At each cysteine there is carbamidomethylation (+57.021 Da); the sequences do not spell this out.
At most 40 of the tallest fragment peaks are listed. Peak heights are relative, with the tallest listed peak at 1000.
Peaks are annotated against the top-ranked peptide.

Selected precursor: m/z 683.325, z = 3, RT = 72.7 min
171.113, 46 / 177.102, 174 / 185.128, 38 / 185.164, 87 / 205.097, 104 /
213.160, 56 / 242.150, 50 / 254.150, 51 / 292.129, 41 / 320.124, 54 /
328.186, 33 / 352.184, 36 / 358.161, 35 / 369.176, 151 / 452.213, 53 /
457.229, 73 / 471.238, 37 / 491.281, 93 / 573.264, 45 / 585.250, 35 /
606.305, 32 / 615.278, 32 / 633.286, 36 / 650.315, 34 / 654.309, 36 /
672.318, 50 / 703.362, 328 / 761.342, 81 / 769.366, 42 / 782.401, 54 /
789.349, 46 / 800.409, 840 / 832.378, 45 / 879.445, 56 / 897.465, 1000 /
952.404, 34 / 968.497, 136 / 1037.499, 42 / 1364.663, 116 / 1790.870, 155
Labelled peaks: 491.281 = y5 | 606.305 = y6 | 703.362 = y7 | 352.184 = y7 2+ | 800.409 = y8 | 897.465 = y9 | 968.497 = y10 | 205.097 = b2 | 320.124 = b3 | 573.264 = b6 | 789.349 = b8 | 952.404 = b9 | 782.401 = y8-H2O | 177.102 = a2 | 292.129 = a3 | 761.342 = a8 | 254.150 = int. PGV | 369.176 = int. DPGV | 633.286 = int. PGVDTY
Assignment: GFDPGVDTYQAPPPDGSSLK
Posterior probability: 0.99
Could also be: none
Modifications: none | Chemical formula: C91H134N22O32 | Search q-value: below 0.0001 | Precursor neutral mass: 2046.953 Da | Residues the ladder does not order: G1-F2, P4-V6, D7-T8, G16-K20

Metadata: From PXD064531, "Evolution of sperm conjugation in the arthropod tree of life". Recorded for this sample: organism: Cuerna striata; material: spermatostyles (pooled from several males); extract: SDS-PAGE gel slice, in-gel tryptic digest; fraction: gel slice 2. The digestion used trypsin. Tandem mass spectra were obtained on Orbitrap Fusion Lumos.